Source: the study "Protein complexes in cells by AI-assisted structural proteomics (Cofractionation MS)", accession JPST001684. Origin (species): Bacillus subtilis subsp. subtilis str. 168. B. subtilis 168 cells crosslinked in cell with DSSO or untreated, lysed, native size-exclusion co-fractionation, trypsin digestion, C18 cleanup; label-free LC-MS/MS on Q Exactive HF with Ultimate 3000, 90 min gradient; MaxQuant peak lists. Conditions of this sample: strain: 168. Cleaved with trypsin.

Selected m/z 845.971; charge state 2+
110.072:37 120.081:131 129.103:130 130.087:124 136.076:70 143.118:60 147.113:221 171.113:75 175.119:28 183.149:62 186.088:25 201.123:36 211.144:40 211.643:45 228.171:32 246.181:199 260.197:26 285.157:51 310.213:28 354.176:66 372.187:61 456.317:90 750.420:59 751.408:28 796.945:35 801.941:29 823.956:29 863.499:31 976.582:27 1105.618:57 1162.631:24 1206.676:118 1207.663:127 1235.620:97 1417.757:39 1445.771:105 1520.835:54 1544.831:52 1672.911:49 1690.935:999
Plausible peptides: no confident match